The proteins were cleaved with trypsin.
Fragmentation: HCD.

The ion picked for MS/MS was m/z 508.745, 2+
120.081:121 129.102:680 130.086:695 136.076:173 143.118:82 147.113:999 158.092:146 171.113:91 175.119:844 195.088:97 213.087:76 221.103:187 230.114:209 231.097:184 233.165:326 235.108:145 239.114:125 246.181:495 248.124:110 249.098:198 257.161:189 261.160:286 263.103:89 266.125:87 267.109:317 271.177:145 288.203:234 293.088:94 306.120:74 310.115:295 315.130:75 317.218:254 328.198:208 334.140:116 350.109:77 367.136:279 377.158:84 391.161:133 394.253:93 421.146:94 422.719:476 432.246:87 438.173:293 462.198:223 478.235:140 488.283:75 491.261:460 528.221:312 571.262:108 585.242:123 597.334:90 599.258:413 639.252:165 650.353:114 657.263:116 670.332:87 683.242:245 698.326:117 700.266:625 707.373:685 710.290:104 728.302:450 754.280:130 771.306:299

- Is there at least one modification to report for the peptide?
  Yes, report carbamylation on the N-terminus.

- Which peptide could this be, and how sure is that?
  (carb)-EHGAFDAVK (secure, 99%)

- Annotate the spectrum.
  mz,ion
147.113,y1 +K
246.181,y2 +V
317.218,y3 +A
432.246,y4 +D
650.353,y6 +AF
707.373,y7 +G
422.719,y8^2 +H
310.115,b2 +(carb)-EH
367.136,b3 +G
438.173,b4 +A
585.242,b5 +F
700.266,b6 +D
771.306,b7 +A
129.102,y1-H2O
130.086,y1-NH3
266.125,int. HGA
334.140,int. AFD
391.161,int. GAFD
120.081,imm F

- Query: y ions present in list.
  y1, y2, y3, y4, y6, y7 and y8.

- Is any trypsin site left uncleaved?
  No missed cleavages.

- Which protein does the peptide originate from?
  C-1-tetrahydrofolate synthase, cytoplasmic (MTHFD1, P11586), residues 776 to 784.